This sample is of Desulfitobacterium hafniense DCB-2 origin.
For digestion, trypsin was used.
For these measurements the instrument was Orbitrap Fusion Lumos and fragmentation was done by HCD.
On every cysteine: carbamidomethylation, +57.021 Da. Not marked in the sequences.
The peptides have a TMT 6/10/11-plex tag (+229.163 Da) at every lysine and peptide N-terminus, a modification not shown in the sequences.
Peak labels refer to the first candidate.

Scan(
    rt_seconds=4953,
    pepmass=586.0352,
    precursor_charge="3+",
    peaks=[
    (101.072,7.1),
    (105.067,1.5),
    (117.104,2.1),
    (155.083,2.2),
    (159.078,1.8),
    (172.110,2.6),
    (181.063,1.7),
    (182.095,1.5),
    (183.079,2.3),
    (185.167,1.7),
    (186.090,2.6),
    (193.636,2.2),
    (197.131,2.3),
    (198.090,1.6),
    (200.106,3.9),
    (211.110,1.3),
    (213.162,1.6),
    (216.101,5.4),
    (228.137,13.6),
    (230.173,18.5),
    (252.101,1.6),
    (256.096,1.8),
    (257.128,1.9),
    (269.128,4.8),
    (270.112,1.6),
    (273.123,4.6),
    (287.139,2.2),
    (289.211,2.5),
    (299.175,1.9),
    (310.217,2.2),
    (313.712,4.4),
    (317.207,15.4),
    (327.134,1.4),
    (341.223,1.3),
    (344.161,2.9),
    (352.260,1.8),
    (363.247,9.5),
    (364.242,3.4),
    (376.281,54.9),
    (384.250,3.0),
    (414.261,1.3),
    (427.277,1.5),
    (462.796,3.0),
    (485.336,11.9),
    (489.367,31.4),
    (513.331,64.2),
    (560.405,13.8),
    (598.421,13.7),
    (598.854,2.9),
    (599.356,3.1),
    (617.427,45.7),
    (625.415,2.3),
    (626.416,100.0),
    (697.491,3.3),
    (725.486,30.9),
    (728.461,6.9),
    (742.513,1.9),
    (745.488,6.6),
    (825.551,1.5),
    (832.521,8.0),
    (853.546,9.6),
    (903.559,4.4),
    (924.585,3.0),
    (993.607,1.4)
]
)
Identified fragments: 376.28 -> y1 +K, 489.37 -> y2 +I, 560.41 -> y3 +A, 617.43 -> y4 +G, 745.49 -> y5 +Q, 832.52 -> y6 +S, 903.56 -> y7 +A, 317.21 -> b1 +S, 414.26 -> b2 +P, 513.33 -> b3 +V, 626.42 -> b4 +I, 725.49 -> b5 +V, 853.55 -> b6 +Q, 924.59 -> b7 +A, 728.46 -> y5-NH3, 993.61 -> b8-H2O, 289.21 -> a1, 485.34 -> a3, 598.42 -> a4, 697.49 -> a5, 825.55 -> a6, 159.08 -> int AS, 172.11 -> int QA-CO, 185.17 -> int VI-CO, 186.09 -> int QG, 197.13 -> int PV, 198.09 -> int SQ-H2O, 200.11 -> int QA, 213.16 -> int VI, 216.10 -> int SQ, 228.14 -> int VQ, 257.13 -> int QGA, 269.13 -> int QAS-H2O, 273.12 -> int SQG, 287.14 -> int QAS, 299.18 -> int VQA, 310.22 -> int PVI, 341.22 -> int IVQ, 344.16 -> int ASQG, 101.07 -> imm(Q), 230.17 -> whole tag
ID: SPVIVQASQGAIK 0.99
Mods: only the fixed ones | Calculated monoisotopic mass: 1755.0660 Da | Residues the ladder does not order: none